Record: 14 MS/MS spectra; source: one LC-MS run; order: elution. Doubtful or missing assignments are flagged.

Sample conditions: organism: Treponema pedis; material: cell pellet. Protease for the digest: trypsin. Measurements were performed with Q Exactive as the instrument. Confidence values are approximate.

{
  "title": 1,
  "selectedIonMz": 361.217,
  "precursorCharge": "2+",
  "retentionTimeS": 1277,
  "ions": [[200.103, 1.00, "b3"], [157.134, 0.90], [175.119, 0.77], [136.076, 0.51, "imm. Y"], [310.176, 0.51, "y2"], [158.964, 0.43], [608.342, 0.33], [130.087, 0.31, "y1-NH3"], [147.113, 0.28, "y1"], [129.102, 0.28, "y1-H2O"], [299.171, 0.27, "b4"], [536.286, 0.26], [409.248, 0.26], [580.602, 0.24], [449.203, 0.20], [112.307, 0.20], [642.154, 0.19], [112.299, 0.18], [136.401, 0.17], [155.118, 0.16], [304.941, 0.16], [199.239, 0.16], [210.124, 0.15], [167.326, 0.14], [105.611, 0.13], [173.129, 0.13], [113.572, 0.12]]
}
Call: AGAVLYK
Match confidence: low, 55%
Neutral mass: 720.419 Da

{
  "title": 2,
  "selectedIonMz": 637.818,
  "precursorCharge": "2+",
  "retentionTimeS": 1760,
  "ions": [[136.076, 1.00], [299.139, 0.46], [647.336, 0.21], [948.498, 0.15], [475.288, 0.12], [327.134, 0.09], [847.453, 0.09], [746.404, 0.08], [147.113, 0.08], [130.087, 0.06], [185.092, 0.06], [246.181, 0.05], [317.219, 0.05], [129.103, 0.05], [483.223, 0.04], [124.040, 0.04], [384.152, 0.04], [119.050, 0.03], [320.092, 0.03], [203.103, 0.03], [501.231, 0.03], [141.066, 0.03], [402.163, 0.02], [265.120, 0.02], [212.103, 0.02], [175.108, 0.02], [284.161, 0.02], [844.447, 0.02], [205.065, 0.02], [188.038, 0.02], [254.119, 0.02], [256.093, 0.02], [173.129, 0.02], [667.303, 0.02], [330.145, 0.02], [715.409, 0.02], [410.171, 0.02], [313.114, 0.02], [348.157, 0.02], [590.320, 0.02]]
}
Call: not identified
Neutral mass: 1273.621 Da

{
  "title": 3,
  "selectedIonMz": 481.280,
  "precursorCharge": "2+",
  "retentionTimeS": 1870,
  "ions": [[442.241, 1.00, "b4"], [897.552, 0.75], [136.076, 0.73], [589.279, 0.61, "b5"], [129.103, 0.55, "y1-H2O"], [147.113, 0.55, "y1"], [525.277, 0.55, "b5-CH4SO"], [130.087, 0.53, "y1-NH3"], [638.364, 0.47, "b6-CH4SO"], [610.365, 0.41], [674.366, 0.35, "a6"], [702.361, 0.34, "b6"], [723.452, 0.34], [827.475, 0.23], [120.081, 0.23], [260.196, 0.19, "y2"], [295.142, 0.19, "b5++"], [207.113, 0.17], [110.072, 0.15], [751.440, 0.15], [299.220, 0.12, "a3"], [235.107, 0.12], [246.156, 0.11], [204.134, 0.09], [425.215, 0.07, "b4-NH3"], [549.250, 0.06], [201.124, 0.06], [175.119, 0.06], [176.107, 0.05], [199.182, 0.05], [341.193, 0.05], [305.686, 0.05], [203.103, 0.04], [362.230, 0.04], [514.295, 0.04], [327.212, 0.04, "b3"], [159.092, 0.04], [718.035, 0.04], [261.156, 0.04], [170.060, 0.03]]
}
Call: RAVDM[+15.9949]LLK
Match confidence: fairly high, 85%
Modified residues: oxidation on M5; Protein match: Glycine reductase complex selenoprotein GrdB2 (TPE_2133, S5ZPS2); Neutral mass: 960.545 Da; Stretches of unproven order: R1-V3

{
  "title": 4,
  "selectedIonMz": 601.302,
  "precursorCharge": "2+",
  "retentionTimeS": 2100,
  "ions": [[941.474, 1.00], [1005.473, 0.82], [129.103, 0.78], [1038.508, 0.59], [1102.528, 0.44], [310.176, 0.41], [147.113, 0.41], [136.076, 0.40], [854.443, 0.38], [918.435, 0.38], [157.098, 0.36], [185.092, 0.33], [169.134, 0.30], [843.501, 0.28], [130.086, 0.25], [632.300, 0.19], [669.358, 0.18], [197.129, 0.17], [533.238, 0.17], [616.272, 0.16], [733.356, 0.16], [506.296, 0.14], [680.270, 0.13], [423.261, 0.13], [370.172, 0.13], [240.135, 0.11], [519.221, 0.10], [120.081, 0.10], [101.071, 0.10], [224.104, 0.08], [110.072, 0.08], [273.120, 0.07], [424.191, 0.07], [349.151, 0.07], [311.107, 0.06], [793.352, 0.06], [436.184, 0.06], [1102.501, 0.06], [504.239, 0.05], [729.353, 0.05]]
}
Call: none found
Neutral mass: 1200.589 Da

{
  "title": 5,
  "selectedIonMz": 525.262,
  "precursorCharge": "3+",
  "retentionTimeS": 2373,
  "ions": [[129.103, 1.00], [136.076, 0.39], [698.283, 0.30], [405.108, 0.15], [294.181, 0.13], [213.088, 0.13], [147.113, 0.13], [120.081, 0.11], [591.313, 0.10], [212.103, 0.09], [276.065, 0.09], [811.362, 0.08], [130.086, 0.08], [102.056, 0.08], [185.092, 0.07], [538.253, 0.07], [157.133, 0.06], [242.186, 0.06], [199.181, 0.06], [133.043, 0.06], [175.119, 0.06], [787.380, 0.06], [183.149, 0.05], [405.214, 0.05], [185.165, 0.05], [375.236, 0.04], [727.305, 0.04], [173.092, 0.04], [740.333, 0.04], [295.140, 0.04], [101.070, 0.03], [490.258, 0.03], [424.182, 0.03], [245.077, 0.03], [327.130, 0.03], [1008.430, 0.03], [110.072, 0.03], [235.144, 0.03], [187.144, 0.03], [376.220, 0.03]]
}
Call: no peptide assigned
Neutral mass: 1572.764 Da

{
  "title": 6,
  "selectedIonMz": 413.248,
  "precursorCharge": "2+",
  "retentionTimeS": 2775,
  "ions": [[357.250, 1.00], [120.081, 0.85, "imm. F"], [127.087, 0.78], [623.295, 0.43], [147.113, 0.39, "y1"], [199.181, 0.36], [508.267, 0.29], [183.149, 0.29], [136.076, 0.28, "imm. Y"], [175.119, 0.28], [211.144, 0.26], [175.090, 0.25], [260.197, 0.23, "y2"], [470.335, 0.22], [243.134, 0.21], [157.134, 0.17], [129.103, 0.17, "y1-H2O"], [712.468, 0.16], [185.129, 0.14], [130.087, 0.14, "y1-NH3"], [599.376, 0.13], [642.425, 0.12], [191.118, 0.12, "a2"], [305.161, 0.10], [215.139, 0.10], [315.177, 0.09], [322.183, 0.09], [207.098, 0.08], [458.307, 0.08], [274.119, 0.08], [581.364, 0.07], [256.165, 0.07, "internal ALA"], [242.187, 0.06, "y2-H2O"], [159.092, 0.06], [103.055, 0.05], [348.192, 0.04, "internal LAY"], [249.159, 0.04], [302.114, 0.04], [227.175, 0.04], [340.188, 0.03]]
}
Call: FALAYLK
Match confidence: very low, 25%
Neutral mass: 824.481 Da

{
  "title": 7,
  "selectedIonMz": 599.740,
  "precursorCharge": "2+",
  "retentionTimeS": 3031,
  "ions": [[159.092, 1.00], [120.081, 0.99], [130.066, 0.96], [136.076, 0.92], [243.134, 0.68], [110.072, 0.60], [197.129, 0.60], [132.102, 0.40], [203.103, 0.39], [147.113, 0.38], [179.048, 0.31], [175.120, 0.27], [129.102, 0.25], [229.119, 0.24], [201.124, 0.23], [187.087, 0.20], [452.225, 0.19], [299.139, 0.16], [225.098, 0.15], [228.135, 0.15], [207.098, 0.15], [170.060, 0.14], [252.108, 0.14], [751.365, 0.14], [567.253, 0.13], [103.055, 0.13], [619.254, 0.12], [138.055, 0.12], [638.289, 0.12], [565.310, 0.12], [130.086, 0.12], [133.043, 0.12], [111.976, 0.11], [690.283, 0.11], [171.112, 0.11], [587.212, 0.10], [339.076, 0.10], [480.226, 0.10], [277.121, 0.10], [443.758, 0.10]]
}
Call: not identified
Neutral mass: 1197.465 Da

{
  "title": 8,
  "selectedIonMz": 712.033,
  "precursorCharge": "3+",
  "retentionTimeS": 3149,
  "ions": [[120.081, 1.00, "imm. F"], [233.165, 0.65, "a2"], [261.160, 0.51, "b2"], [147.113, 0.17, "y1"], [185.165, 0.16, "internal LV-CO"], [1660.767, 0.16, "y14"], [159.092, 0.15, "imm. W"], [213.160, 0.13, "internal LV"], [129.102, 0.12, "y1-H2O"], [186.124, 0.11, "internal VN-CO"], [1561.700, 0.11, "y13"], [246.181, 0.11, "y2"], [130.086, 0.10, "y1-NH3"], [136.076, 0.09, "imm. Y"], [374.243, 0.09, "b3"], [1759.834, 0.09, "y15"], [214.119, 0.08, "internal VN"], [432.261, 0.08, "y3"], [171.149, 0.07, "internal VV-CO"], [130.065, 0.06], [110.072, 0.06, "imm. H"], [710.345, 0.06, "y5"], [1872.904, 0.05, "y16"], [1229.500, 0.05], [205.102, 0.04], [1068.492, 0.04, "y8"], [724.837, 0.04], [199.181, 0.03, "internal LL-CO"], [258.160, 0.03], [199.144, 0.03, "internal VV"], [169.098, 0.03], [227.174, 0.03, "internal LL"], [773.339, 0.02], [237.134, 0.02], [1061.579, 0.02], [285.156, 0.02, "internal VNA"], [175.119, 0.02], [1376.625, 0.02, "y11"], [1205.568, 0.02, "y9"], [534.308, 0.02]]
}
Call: FLLVVNAGNHDKDYDWVK isolated at M+1
Match confidence: fairly high, 90%
Modified residues: none; Neutral mass: 2133.077 Da (M+1 peak); Stretches of unproven order: F1-L2, N6-A7, G8-N9, D11-D13, Y14-D15

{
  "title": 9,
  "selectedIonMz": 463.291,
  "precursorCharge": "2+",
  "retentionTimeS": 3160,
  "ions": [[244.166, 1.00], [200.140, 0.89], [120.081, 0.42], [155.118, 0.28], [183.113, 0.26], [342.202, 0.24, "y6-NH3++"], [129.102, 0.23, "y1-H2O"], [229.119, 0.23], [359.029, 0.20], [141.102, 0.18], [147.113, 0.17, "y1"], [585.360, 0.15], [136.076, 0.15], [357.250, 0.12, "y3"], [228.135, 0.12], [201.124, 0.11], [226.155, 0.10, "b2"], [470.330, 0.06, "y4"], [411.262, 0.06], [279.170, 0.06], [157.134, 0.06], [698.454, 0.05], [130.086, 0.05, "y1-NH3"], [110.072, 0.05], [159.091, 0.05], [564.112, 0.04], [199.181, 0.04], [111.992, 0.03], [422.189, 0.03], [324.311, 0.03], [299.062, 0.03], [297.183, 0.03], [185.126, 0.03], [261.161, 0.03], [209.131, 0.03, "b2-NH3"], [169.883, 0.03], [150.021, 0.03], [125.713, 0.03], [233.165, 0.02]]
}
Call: KPETIPLK
Match confidence: low, 55%
Neutral mass: 924.567 Da

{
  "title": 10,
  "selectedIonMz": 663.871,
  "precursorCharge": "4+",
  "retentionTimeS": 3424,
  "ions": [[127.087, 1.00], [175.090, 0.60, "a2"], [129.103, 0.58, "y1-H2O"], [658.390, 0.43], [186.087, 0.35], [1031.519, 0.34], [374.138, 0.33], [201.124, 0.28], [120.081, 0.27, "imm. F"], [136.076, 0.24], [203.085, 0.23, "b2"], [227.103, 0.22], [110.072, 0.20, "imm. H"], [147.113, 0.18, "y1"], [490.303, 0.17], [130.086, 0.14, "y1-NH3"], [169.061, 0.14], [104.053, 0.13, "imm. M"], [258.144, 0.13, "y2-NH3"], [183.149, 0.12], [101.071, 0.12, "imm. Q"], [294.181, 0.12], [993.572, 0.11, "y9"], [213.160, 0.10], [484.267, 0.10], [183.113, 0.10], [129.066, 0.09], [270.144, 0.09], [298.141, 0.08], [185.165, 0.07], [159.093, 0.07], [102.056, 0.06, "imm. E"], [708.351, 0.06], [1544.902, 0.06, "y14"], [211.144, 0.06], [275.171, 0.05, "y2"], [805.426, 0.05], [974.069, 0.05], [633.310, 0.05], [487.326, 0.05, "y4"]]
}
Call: AMGQFTASSVKPILEVNAAHILVQK
Match confidence: fairly high, 90%
Modified residues: none; Protein match: Chaperone protein HtpG (htpG, S6A2X0); Neutral mass: 2651.455 Da; Stretches of unproven order: A1-M2, G3-K11, P12-V16, N17-I21, L22-V23

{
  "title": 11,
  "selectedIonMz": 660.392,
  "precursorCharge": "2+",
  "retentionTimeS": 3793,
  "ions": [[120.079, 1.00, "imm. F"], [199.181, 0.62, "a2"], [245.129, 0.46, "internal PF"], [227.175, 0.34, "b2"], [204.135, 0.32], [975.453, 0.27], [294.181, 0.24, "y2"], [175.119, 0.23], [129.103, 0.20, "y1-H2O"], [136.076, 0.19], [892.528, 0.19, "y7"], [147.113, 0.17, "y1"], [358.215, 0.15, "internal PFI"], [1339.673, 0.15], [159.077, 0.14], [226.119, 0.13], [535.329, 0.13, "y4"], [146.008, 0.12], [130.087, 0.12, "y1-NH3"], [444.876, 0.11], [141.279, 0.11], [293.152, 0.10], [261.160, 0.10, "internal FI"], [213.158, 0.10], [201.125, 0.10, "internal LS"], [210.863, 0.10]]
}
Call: ILSNPFILQFK
Match confidence: fairly high, 90%
Modified residues: none; Protein match: Phosphoribosylglycinamide formyltransferase (purN, S6A907); Neutral mass: 1318.769 Da; Stretches of unproven order: S3-N4, P5-I7, L8-Q9

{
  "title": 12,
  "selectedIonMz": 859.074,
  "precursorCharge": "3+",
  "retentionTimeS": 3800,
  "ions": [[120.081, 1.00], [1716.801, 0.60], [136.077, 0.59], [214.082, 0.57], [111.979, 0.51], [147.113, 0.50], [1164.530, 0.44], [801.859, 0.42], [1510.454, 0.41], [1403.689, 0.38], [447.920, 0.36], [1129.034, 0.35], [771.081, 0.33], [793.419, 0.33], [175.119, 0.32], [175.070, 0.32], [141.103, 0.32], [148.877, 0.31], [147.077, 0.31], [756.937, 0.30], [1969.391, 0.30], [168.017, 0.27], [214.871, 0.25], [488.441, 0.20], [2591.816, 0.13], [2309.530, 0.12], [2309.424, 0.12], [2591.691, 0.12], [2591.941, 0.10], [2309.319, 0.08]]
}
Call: unassigned
Neutral mass: 2574.200 Da

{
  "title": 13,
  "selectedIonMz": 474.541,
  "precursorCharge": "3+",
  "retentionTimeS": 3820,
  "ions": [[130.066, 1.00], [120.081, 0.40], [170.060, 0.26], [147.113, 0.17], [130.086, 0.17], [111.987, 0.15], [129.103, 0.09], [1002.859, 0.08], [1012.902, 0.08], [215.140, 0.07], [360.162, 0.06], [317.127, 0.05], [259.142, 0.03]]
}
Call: not identified
Neutral mass: 1420.601 Da

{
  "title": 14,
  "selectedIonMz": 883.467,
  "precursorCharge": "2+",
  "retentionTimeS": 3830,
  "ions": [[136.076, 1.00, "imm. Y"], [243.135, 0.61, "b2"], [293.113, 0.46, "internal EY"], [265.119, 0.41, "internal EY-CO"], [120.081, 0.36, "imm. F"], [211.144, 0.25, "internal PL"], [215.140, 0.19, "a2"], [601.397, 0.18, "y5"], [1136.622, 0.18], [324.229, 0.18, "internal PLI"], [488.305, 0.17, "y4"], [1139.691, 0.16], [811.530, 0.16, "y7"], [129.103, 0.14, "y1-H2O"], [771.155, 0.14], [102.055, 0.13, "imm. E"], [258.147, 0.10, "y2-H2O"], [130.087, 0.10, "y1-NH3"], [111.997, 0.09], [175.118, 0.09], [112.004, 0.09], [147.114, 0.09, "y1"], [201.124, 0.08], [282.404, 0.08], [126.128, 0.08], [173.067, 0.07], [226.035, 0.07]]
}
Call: IEYEGSFEPLILVEK
Match confidence: fairly high, 90%
Modified residues: none; Protein match: DUF1980 domain-containing protein (TPE_0891, S5ZLD2); Neutral mass: 1764.919 Da; Stretches of unproven order: I1-E2, Y3-E8, P9-L10, L12-E14